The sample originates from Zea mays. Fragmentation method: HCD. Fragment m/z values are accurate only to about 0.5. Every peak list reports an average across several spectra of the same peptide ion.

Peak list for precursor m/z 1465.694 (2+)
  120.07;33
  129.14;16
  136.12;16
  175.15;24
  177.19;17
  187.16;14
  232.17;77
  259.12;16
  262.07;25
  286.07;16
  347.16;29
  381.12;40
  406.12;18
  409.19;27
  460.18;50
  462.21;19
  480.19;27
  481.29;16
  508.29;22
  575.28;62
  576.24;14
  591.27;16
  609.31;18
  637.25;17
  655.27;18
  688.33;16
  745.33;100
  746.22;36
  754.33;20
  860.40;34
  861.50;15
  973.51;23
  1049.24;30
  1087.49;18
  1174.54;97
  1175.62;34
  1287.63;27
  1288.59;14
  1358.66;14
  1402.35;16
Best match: GFGFVTYGSAQEVNN(+0.98)AISNLDGIDLDGR
Probability correct: 0.45
Runners-up: GFGFVTYGSAQ(+0.98)EVNNAISNLDGIDLDGR - 0.25; GFGFVTYGSAQEVN(+0.98)NAISNLDGIDLDGR - 0.25
The peaks do not settle the modification site.
Annotation (best match):
- y1, 175.15
- y2, 232.17
- y3, 347.16
- y4, 460.18
- y5, 575.28
- y6, 688.33
- y7, 745.33
- y8, 860.40
- y9, 973.51
- y10, 1087.49
- y11, 1174.54
- y12, 1287.63
- y13, 1358.66
- b3, 262.07
- b4, 409.19
- b5, 508.29
- b6, 609.31
- b2-H2O, 187.16
- b6-H2O, 591.27
- b7-H2O, 754.33
- a2, 177.19
- a4, 381.12
- a5, 480.19
- imm(F), 120.07
- imm(Y), 136.12
- y5 13C, 576.24
- y7 13C, 746.22
- y8 13C, 861.50
- y11 13C, 1175.62
- y12 13C, 1288.59